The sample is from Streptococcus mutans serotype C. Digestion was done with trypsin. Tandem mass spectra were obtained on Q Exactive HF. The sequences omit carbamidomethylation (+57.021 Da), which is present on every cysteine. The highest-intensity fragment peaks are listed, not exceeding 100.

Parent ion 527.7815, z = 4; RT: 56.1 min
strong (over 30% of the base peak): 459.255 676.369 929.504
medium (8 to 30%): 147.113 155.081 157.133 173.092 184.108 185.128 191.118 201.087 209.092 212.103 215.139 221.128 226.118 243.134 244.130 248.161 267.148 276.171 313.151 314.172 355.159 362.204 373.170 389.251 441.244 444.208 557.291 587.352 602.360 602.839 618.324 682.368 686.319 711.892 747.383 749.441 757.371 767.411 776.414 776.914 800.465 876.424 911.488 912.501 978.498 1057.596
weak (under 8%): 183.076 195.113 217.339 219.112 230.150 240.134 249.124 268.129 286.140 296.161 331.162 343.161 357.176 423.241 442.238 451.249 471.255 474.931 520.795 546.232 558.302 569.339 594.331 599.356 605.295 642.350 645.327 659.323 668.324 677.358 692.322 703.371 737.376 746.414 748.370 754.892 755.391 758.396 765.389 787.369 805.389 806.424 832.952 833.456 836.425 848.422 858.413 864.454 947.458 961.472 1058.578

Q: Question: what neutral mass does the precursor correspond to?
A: Take the m/z, subtract 1.00728, multiply what remains by 4, and you get 2107.097 Da.

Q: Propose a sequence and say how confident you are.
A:
- DKEALEAFFKENVKPNTK, 99%

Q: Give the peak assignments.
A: 459.255 = y4, 929.504 = y8, 676.369 = y11(2+), 444.208 = b4, 711.892 = y12(2+), 602.839 = y10(2+), 226.118 = b2-18, 201.087 = EA internal, 587.352 = y5, 557.291 = b5, 276.171 = FK internal, 776.914 = y13(2+) M+1, 248.161 = y2, 173.092 = y3-17(2+), 800.465 = y7, 157.133 = AL-28 internal, 373.170 = b3, 313.151 = PNT internal, 441.244 = y4-18, 776.414 = y13(2+), 757.371 = b7, 355.159 = b3-18, 244.130 = b2, 191.118 = AF-28 internal, 212.103 = PN internal, 767.411 = y13-18(2+), 1057.596 = y9, 185.128 = AL internal, 221.128 = y4-18(2+), 147.113 = y1, 243.134 = LE internal, 362.204 = y3, 314.172 = EAL internal, 184.108 = PN-28 internal, 911.488 = y8-18, 215.139 = LE-28 internal, 471.255 = KENV internal, 183.076 = EA-18 internal, 594.331 = y10-17(2+), 343.161 = ENV internal, 296.161 = EAL-18 internal, 668.324 = b6-18, 833.456 = y14(2+) M+1, 451.249 = y11(3+), 520.795 = y9-17(2+), 703.371 = y12-17(2+), 569.339 = y5-18, 230.150 = y2-18, 423.241 = FFK internal, 219.112 = AF internal, 474.931 = y12(3+), 832.952 = y14(2+)

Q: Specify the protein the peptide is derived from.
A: Ribonucleoside-diphosphate reductase (nrdE, A0AAX1K5T3), residues 31 to 48.